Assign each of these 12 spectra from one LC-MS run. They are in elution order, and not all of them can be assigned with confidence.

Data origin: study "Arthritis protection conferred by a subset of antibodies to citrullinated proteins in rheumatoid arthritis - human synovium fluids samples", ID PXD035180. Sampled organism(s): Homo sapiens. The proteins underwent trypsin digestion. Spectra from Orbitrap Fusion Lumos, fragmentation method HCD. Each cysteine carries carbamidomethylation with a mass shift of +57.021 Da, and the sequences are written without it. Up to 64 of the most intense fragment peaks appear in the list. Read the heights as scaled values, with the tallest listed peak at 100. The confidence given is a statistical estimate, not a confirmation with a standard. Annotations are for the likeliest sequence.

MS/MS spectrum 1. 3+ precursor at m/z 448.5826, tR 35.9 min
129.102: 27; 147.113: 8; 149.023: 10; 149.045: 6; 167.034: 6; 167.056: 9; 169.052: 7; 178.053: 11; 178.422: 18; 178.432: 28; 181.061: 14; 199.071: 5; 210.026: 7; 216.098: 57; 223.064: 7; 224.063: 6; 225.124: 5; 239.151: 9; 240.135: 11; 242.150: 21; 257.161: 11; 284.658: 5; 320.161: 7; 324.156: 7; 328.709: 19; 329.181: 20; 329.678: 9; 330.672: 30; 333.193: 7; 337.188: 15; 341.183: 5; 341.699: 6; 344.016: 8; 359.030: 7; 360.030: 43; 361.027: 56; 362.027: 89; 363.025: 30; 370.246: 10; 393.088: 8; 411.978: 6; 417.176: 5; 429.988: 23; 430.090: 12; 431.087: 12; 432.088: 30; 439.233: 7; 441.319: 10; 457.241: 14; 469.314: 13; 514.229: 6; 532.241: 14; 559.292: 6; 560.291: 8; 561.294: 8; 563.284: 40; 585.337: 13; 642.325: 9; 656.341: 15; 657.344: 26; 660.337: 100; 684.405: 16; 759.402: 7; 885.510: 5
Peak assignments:
* 147.113 = y1
* 337.188 = y2
* 563.284 = y4
* 660.337 = y5
* 330.672 = y5²⁺
* 759.402 = y6
* 216.098 = b2
* 329.181 = b3
* 457.241 = b4
* 585.337 = b5
* 684.405 = b6
* 129.102 = y1-H2O
* 320.161 = y2-NH3
* 642.325 = y5-H2O
* 199.071 = b2-NH3
* 439.233 = b4-H2O
* 284.658 = b5-NH3²⁺
* 324.156 = internal PPE
* 370.246 = internal LQK
* 417.176 = internal PEW[+3.9949]
* 469.314 = internal LQKV
* 514.229 = internal PPEW[+3.9949]
Proposed sequence: SQLQKVPPEW[+3.9949]K (strong)
Chemical formula: C61H98N16O18
Source protein: Fibrinogen alpha chain (FGA, P02671)
Taxon: Homo sapiens
Order not shown by the fragments: S1-Q2, P8-E9

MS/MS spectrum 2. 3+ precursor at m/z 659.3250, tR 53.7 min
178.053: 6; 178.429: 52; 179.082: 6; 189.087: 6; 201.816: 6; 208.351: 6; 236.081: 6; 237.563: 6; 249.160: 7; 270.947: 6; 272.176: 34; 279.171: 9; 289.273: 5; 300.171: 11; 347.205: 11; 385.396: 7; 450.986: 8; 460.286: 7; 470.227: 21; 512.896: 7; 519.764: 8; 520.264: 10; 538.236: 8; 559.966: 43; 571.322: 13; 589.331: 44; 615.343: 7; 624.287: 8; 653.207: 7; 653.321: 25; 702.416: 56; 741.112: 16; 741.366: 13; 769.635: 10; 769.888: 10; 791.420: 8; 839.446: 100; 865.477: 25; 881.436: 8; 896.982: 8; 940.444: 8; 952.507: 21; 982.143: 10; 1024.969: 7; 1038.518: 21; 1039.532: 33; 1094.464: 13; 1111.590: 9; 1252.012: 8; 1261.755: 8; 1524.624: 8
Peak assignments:
* 347.205 = y3
* 460.286 = y4
* 589.331 = y5
* 702.416 = y6
* 865.477 = y7
* 952.507 = y8
* 1039.532 = y9
* 571.322 = y5-H2O
* 1094.464 = b10-NH3
* 653.321 = prec-H2O³⁺
Proposed sequence: QSNNKYMASSYLT[+27.9949]LTAR (weak)

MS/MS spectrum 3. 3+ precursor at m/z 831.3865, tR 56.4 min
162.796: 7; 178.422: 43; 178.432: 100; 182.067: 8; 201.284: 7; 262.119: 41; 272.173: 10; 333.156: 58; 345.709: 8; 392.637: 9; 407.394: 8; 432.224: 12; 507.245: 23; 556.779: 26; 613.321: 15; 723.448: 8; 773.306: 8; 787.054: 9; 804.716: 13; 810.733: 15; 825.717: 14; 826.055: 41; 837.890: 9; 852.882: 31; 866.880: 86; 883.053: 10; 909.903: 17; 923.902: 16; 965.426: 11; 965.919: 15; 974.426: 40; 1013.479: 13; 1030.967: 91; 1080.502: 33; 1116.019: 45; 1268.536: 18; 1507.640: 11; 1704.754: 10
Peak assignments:
* 1507.640 = y13
* 866.880 = y15²⁺
* 923.902 = y16²⁺
* 974.426 = y17²⁺
* 1030.967 = y18²⁺
* 1080.502 = y19²⁺
* 1116.019 = y20²⁺
* 262.119 = b2
* 333.156 = b3
* 432.224 = b4
* 965.426 = y17-H2O²⁺
* 965.919 = y17-NH3²⁺
* 825.717 = prec-NH3³⁺
Proposed sequence: FNAVLTNPQGDYDTS[+27.9949]TGKFTCK (very weak); alternatively FNAVLTNPQGDYDTST[+27.9949]GKFTCK (very weak); alternatively FNAVLTNPQGDYDTSTGKFT[+27.9949]CK (very weak); alternatively FNAVLTNPQGDYDT[+27.9949]STGKFTCK (very weak)
Positional isomers that this scan does not fully resolve.

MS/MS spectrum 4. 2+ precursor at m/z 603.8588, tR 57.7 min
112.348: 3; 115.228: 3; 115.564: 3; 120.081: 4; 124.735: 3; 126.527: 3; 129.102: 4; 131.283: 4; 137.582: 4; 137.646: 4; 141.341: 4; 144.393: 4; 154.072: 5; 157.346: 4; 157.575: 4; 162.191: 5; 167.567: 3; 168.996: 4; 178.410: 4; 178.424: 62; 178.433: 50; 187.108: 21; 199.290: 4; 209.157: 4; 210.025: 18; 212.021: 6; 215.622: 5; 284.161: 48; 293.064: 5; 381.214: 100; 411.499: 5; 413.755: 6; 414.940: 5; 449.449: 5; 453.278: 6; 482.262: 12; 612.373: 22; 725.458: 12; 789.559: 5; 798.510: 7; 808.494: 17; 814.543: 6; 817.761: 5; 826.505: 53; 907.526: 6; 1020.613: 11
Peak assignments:
* 187.108 = y2
* 284.161 = y3
* 381.214 = y4
* 482.262 = y5
* 612.373 = b6
* 725.458 = b7
* 826.505 = b8
* 413.755 = b8²⁺
* 1020.613 = b10
* 808.494 = b8-H2O
* 453.278 = b9-H2O²⁺
* 798.510 = a8
Proposed sequence: GKLEAIITPPPA (strong)
Chemical formula: C56H95N13O16
Source protein: Core histone macro-H2A.1 (MACROH2A1, O75367)
Taxon: Homo sapiens
Peptide ends: one end was not made by the enzyme
Order not shown by the fragments: G1-I6, P11-A12

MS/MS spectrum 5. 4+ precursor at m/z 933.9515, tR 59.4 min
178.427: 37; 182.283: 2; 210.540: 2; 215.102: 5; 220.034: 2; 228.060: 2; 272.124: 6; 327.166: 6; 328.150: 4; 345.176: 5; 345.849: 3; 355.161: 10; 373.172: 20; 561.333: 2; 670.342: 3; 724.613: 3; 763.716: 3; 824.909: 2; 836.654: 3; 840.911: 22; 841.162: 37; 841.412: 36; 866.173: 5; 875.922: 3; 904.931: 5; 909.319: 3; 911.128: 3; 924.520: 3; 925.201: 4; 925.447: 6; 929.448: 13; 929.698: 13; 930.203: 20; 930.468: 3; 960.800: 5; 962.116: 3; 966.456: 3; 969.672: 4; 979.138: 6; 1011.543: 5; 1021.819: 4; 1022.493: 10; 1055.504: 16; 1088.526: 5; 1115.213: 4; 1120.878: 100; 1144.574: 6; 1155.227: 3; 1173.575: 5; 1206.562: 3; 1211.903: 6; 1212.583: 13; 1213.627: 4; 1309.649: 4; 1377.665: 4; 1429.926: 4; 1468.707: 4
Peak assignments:
* 561.333 = y5
* 924.520 = y8
* 1011.543 = y9
* 1213.627 = y11
* 1144.574 = y20²⁺
* 1309.649 = y23²⁺
* 979.138 = y26³⁺
* 1021.819 = y27³⁺
* 1055.504 = y28³⁺
* 1088.526 = y29³⁺
* 1120.878 = y30³⁺
* 866.173 = y31⁴⁺
* 1173.575 = y32³⁺
* 1211.903 = y33³⁺
* 215.102 = b2
* 272.124 = b3
* 373.172 = b4
* 670.342 = b7
* 355.161 = b4-H2O
* 345.176 = a4
* 929.448 = prec-H2O⁴⁺
* 929.698 = prec-NH3⁴⁺
* 327.166 = internal TQP
Proposed sequence: VDGTPVTQGMETTQPSKQS[+27.9949]NNKYMASSYLTLTAR (very weak); alternatively VDGTPVTQGMETTQPS[+27.9949]KQSNNKYMASSYLTLTAR (very weak)
Positional isomers that this scan does not fully resolve.

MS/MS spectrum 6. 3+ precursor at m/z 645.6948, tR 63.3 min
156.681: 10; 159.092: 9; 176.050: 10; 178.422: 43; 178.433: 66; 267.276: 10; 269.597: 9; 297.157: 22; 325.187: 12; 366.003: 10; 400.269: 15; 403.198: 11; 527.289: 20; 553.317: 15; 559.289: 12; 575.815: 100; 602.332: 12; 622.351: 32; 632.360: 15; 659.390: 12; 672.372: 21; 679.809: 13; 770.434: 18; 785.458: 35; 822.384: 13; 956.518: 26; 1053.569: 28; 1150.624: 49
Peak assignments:
* 659.390 = y5
* 956.518 = y8
* 1053.569 = y9
* 527.289 = y9²⁺
* 1150.624 = y10
* 575.815 = y10²⁺
* 632.360 = y11²⁺
* 770.434 = y13²⁺
* 297.157 = b3
* 559.289 = b5
* 672.372 = b6
* 785.458 = b7
* 325.187 = internal PQV
Proposed sequence: APQVYILPPPAEQLS[+27.9949]RK (strong)
Chemical formula: C89H143N23O25
Order not shown by the fragments: A1-Q3, P10-E12, Q13-K17

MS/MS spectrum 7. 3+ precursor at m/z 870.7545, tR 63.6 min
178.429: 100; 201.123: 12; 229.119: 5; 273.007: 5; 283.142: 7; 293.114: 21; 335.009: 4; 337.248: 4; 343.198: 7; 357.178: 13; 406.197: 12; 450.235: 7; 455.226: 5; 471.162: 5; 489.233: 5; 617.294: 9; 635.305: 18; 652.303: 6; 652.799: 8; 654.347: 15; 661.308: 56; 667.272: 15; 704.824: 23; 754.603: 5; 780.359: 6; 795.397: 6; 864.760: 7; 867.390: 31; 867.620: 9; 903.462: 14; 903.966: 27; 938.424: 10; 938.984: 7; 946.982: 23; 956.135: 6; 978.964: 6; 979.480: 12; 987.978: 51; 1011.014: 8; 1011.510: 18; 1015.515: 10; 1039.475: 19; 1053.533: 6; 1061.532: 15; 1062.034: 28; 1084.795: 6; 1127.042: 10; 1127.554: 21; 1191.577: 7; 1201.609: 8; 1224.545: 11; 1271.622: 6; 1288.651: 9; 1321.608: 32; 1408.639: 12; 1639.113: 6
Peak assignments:
* 946.982 = y18²⁺
* 1011.510 = y19²⁺
* 1062.034 = y20²⁺
* 1127.554 = y21²⁺
* 1191.577 = y22²⁺
* 229.119 = b2
* 357.178 = b3
* 201.123 = a2
* 864.760 = prec-H2O³⁺
Proposed sequence: DIQMTQ[+0.9840]TPSSLSASLGDRVSISCR (weak)

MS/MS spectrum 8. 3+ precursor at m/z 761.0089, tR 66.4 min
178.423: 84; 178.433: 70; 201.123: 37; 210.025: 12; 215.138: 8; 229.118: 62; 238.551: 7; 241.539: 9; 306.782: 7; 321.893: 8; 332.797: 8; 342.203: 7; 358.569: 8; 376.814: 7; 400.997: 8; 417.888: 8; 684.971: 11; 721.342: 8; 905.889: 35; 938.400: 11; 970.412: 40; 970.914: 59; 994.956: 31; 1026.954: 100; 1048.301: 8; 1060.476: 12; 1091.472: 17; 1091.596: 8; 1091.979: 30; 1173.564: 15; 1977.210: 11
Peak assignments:
* 905.889 = y15²⁺
* 970.412 = y16²⁺
* 1026.954 = y17²⁺
* 684.971 = y17³⁺
* 1091.472 = y18²⁺
* 229.118 = b2
* 342.203 = b3
* 994.956 = y17-CH4SO²⁺
* 201.123 = a2
* 970.914 = y16²⁺ isotope
* 1091.979 = y18²⁺ isotope
Proposed sequence: VELEDW[+31.9898]NGRTSTADYAM[+15.9949]FK (very weak)

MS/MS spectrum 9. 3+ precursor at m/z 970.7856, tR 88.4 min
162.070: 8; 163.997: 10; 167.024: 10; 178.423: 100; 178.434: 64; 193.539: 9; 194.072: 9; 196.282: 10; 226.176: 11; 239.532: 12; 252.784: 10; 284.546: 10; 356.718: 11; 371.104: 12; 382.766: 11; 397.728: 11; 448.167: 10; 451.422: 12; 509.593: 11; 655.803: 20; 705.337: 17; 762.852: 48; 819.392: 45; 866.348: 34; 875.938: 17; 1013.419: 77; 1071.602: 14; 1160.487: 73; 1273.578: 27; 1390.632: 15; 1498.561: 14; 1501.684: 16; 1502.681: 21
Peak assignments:
* 866.348 = y8
* 1013.419 = y9
* 1160.487 = y10
* 1273.578 = y11
* 1501.684 = y13
* 655.803 = b12²⁺
* 705.337 = b13²⁺
* 762.852 = b14²⁺
* 819.392 = b15²⁺
* 875.938 = b16²⁺
* 1502.681 = y13 isotope
Proposed sequence: QRPPDLDTS[+27.9949]SNAVDLLFFTDESGDSR (very weak); alternatively QRPPDLDTSS[+27.9949]NAVDLLFFTDESGDSR (very weak); alternatively QRPPDLDT[+27.9949]SSNAVDLLFFTDESGDSR (very weak)
Positional isomers that this scan does not fully resolve.

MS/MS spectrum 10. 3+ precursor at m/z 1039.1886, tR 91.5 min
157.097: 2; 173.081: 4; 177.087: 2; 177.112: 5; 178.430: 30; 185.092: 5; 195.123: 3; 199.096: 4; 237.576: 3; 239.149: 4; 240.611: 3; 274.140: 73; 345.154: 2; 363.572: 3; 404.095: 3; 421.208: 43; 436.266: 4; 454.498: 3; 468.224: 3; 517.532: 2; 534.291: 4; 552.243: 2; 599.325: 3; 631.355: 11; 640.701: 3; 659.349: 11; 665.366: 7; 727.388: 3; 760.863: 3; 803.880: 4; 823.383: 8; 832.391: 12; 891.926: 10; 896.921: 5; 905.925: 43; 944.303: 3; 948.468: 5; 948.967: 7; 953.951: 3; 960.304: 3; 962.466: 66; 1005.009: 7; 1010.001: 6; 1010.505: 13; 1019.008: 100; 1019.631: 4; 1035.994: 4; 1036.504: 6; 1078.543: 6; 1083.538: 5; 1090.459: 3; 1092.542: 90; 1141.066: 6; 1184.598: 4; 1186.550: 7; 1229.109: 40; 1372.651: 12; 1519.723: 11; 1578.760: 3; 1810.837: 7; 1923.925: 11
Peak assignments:
* 1519.723 = y12
* 1005.009 = y15²⁺
* 1923.925 = b16
* 962.466 = b16²⁺
* 1578.760 = b13-NH3
* 953.951 = b16-NH3²⁺
Proposed sequence: GGYHDNHIVIRWFWAAVERFNNEQR as its M+1 isotope (weak)

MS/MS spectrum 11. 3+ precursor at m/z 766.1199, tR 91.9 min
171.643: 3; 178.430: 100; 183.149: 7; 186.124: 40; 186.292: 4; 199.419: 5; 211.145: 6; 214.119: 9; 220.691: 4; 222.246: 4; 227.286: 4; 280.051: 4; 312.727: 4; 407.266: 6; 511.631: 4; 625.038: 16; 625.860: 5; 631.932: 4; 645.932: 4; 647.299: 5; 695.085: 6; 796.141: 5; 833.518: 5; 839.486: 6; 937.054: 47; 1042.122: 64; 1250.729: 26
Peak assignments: no ion series assigned
Proposed sequence: not identified

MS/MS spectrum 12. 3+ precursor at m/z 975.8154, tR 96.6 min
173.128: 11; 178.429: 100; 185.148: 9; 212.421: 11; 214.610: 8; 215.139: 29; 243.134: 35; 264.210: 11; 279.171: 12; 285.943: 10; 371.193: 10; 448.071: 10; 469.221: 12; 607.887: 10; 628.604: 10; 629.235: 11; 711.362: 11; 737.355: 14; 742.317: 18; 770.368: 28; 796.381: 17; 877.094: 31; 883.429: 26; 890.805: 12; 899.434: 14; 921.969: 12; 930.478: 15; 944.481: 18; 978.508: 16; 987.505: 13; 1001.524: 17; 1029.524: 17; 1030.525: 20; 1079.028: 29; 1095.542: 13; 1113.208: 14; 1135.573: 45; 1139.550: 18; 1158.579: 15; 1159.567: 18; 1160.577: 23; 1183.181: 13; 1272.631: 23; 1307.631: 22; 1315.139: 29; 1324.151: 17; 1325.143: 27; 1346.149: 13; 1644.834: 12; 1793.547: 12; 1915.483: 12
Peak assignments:
* 279.171 = y2
* 737.355 = y7
* 243.134 = b2
* 371.193 = b3
* 770.368 = b7
* 1030.525 = b9
* 1158.579 = b10
* 944.481 = b17²⁺
* 1029.524 = b19²⁺
* 1159.567 = b21²⁺
* 1324.151 = b25²⁺
* 899.434 = b8-H2O
* 1315.139 = b25-H2O²⁺
* 215.139 = a2
Proposed sequence: LEQGENVFLQATDKNSLLGMEGANSIF (strong)
Chemical formula: C127H201N33O44S
Source protein: Complement C1q subcomponent subunit B (C1QB, P02746)
Taxon: Homo sapiens
Peptide ends: one end was not made by the enzyme
Order not shown by the fragments: L1-E2, G4-V7, F8-L9, A11-L17, L18-G19, G22-S25, I26-F27